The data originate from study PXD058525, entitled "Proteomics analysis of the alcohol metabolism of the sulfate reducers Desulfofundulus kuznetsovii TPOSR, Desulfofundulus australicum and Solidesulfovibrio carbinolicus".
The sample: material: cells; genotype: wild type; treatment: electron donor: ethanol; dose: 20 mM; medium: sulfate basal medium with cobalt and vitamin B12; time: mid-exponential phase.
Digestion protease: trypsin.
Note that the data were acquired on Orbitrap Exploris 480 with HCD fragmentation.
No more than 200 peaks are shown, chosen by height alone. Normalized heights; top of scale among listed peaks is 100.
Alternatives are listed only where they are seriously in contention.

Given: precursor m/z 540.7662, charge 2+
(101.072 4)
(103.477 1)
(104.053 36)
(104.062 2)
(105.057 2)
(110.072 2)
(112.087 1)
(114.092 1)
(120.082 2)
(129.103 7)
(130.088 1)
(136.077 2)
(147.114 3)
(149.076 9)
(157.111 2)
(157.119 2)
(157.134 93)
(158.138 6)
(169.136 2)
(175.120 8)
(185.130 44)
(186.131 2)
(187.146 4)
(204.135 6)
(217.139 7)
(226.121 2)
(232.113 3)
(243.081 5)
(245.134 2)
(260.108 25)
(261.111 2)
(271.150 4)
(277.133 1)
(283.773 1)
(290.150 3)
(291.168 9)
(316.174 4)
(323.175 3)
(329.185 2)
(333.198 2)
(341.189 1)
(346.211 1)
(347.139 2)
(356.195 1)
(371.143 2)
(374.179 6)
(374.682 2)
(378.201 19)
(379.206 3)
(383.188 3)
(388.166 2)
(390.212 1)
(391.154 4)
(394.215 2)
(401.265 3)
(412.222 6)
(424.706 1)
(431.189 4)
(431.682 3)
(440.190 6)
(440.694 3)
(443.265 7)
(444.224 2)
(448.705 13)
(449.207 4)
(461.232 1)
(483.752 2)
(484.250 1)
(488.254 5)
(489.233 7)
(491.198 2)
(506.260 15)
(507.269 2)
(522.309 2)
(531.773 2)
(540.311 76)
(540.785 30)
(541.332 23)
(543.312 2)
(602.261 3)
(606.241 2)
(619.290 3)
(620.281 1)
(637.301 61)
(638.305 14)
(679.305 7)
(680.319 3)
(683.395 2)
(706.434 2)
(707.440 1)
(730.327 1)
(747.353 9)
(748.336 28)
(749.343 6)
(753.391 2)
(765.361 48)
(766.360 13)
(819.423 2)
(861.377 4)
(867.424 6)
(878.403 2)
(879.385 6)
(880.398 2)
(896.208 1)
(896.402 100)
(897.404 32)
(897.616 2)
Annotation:
m/z 896.402: y8
m/z 157.134: a2
m/z 637.301: y6
m/z 765.361: y7
m/z 185.130: b2
m/z 104.053: immonium M
m/z 897.404: y8 isotope
m/z 748.336: y7-NH3
m/z 260.108: MQ internal
m/z 378.201: y4
m/z 506.260: y5
m/z 638.305: y6 isotope
m/z 766.360: y7 isotope
m/z 448.705: y8++
m/z 747.353: y7-H2O
m/z 291.168: y3
m/z 489.233: y5-NH3
m/z 217.139: IM-CO internal
m/z 129.103: y1-H2O
m/z 204.135: y2
m/z 749.343: y7-NH3 isotope
m/z 440.190: y8-NH3++
m/z 374.179: y7-H2O++
m/z 158.138: a2 isotope
m/z 488.254: y5-H2O
m/z 101.072: immonium Q
m/z 316.174: b3
m/z 449.207: y8++ isotope
m/z 379.206: y4 isotope
m/z 383.188: y7++
m/z 619.290: y6-H2O
m/z 232.113: MQ-CO internal
m/z 440.694: y8-NH3++ isotope
m/z 147.114: y1
m/z 186.131: b2 isotope
m/z 261.111: MQ internal isotope
m/z 347.139: MQS internal
m/z 388.166: QMQ internal
m/z 245.134: IM internal
m/z 374.682: y7-H2O++ isotope
m/z 105.057: immonium M isotope
m/z 130.088: y1-NH3
m/z 620.281: y6-NH3
Hits:
- AIMQMQSSGK (near certain, 99%)
Theoretical neutral mass: 1079.5104 Da; Error: +6.9 ppm; Matched intensity: 69%; Bonds covered: 8 of 9; From protein: ATP-dependent Clp protease ATP-binding subunit ClpA (clpA, A0A4P6HKV8); Protein positions: 90-99; Order taken from the database: A1-I2